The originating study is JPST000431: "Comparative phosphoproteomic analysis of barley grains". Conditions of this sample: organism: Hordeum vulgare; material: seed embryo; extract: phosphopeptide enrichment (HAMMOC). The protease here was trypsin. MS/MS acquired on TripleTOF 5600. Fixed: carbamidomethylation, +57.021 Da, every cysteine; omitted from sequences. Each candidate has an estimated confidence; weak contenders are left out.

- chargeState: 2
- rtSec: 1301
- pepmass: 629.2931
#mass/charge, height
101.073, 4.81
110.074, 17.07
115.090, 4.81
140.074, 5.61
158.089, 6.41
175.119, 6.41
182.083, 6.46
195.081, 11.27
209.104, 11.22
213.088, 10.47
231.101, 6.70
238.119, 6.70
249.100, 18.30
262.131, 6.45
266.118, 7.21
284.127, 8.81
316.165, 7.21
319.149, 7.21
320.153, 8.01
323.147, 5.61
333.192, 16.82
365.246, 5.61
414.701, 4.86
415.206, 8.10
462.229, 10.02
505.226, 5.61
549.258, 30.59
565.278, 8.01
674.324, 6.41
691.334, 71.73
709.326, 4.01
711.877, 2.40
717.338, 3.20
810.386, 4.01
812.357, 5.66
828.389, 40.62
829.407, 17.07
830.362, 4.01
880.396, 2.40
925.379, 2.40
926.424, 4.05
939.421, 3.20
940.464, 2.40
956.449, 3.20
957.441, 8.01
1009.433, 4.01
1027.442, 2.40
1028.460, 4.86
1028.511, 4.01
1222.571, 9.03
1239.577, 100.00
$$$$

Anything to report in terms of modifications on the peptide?
Negative.

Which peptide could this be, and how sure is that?
ETAQHAASETGR
Certainty: very strong, 99%

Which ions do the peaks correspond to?
110.07,imm H
175.12,y1
209.10,int HA
213.09,b2-H2O
231.10,b2
284.13,b3-H2O
316.17,y3-NH3
333.19,y3
414.70,y8^2+
462.23,y4
549.26,y5
691.33,y7
709.33,b7
810.39,y8-H2O
828.39,y8
939.42,y9-NH3
956.45,y9
1009.43,b10-NH3

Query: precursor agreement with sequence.
Calculation gives m/z 629.2945, hence an error of -2.3 ppm.

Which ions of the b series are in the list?
b2 and b7.

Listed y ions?
y1, y3, y4, y5, y7, y8 and y9.